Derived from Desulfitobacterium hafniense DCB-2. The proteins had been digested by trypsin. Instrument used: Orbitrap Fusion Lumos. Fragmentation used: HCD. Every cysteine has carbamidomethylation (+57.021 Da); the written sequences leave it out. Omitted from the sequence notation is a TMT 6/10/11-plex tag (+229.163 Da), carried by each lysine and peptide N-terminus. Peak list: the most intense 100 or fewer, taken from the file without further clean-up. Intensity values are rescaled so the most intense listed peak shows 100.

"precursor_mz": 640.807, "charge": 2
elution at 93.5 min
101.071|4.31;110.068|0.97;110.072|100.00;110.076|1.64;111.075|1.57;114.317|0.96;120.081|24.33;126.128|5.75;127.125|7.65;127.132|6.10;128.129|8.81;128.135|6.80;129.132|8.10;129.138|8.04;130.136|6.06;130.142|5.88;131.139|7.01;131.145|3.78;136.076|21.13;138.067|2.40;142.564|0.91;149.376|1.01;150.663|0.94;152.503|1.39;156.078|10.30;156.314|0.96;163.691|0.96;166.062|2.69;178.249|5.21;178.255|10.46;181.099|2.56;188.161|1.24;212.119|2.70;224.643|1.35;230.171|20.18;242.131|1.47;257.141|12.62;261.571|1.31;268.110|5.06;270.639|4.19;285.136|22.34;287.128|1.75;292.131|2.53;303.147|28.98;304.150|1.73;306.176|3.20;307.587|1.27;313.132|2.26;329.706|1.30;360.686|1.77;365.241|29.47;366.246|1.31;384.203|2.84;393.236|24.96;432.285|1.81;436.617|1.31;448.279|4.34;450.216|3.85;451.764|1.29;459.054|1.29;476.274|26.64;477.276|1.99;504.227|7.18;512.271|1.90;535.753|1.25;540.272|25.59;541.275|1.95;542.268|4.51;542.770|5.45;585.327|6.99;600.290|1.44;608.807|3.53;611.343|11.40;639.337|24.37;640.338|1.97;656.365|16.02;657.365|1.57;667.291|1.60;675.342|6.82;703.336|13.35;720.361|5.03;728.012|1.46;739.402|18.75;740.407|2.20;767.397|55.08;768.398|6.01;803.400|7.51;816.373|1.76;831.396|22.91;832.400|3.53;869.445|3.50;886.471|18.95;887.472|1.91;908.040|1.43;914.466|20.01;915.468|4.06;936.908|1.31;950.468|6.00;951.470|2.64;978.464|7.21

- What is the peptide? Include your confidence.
    YM[Oxidation]YQFHF 0.95

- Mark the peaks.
  110.072 is Imm-H; 767.397 is b4-CH4SO; 365.241 is a1; 303.147 is y2; 476.274 is b2-CH4SO; 540.272 is b2; 393.236 is b1; 639.337 is b3-CH4SO; 120.081 is Imm-F; 831.396 is b4; 285.136 is y2-H2O; 136.076 is Imm-Y; 230.171 is intact tag; 914.466 is b5-CH4SO; 703.336 is b3; 128.129 is reporter; 129.132 is reporter; 129.138 is reporter; 127.125 is reporter; 803.400 is a4; 978.464 is b5; 131.139 is reporter; 675.342 is a3; 128.135 is reporter; 127.132 is reporter; 130.136 is reporter; 768.398 is b4-CH4SO isotope; 950.468 is a5; 130.142 is reporter; 126.128 is reporter; 101.071 is Imm-Q; 915.468 is b5-CH4SO isotope; 450.216 is y3; 131.145 is reporter; 608.807 is precursor-CH4SO 2+; 832.400 is b4 isotope; 951.470 is a5 isotope; 292.131 is internal-YQ; 477.276 is b2-CH4SO isotope; 640.338 is b3-CH4SO isotope; 541.275 is b2 isotope; 304.150 is y2 isotope; 111.075 is Imm-H isotope; 366.246 is a1 isotope

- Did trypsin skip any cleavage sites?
  None present.

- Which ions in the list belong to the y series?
  y2 and y3.

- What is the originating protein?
  Formylmethanofuran dehydrogenase subunit E region (Dhaf_2992, B8FYU2), residues 81 to 87.

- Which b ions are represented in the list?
  b1, b2, b3, b4 and b5.